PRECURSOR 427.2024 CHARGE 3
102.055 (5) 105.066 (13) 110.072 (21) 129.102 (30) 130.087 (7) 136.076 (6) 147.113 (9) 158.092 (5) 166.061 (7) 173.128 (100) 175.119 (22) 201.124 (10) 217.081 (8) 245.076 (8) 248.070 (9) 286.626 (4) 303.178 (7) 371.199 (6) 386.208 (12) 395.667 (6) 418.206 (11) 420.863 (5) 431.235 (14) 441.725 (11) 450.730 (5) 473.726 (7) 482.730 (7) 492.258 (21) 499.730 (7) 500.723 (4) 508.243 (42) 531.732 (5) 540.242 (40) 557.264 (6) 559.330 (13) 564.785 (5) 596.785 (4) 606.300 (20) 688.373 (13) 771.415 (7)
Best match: SLDEM[Oxidation]EKQQR, probability 0.99
Mods: oxidation on M5; Molecular formula: C50H86N16O21S; Calculated mass: 1278.5874 Da; Precursor error: -1.6 ppm; Matched intensity: 64%; Protein match: Splicing factor, proline- and glutamine-rich (Sfpq, Q8VIJ6); Protein positions: 488-497; Species: Mus musculus; Order not fixed by the main ion series: none
Peak assignments:
173.128 a2
508.243 y8-CH4SO 2+
540.242 y8 2+
175.119 y1
431.235 y3
688.373 y5
559.330 y4
386.208 y6-CH4SO 2+
418.206 y6 2+
201.124 b2
245.076 internal-DE
217.081 internal-DE-CO
482.730 y7 2+
473.726 y7-H2O 2+
771.415 y6-CH4SO
303.178 y2
102.055 immonium E
450.730 y7-CH4SO 2+
531.732 y8-NH3 2+
158.092 y1-NH3
564.785 y9-CH4SO 2+
596.785 y9 2+

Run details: Sample species: Mus musculus. Sample conditions: genotype: wild type; material: spleen; extract: integral membrane fraction (carbonate-extracted); time: adult. Digestion: trypsin.